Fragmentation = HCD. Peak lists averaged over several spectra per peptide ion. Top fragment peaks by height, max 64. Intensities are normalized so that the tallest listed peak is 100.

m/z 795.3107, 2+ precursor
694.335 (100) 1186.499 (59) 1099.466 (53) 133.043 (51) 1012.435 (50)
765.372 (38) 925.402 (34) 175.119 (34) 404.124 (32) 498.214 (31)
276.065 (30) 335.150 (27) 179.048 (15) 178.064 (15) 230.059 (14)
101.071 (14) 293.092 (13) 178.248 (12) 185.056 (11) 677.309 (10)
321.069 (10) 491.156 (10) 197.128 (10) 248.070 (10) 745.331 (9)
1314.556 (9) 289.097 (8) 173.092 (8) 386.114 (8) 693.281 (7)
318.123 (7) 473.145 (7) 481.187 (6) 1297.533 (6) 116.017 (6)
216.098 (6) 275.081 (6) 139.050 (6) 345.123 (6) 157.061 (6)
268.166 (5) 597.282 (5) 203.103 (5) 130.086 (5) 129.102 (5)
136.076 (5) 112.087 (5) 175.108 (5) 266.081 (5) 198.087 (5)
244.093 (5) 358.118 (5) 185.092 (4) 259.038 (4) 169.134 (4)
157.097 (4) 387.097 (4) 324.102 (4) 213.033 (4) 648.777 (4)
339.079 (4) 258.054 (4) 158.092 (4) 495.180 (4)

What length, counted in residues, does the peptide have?
Length: 13 residues.

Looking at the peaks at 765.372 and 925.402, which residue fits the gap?
gap=160.030; residue=cysteine (C) with carbamidomethylation; residue mass=160.031

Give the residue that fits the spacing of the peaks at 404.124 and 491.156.
Peak-to-peak difference 87.032; matches serine (S), residue mass 87.032.

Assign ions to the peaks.
101.07 (imm Q), 112.09 (imm R-NH3), 133.04 (a1), 136.08 (imm Y), 158.09 (y1-NH3), 169.13 (internal-PV-CO), 175.12 (y1), 197.13 (internal-PV), 198.09 (internal-QS-H2O), 216.10 (internal-QS), 244.09 (internal-DQ), 248.07 (a2), 258.05 (b2-H2O), 268.17 (internal-APV), 276.07 (b2), 318.12 (y2-NH3), 324.10 (internal-YC[Carbamidomethyl]), 335.15 (y2), 386.11 (b3-H2O), 387.10 (b3-NH3), 404.12 (b3), 473.15 (b4-H2O), 481.19 (y3-NH3), 491.16 (b4), 498.21 (y3), 597.28 (y4), 648.78 (y11-H2O++), 677.31 (y5-NH3), 694.34 (y5), 765.37 (y6), 925.40 (y7), 1012.44 (y8), 1099.47 (y9), 1186.50 (y10), 1297.53 (y11-NH3), 1314.56 (y11)

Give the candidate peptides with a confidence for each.
C[Carbamidomethyl]DQSSSC[Carbamidomethyl]APVYC[Carbamidomethyl]R
Estimated probability: 99%

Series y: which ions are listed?
y1, y2, y3, y4, y5, y6, y7, y8, y9, y10 and y11.

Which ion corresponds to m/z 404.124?
The signal at m/z 404.124 corresponds to b3, namely the first 3 residues (CDQ), charge 1+.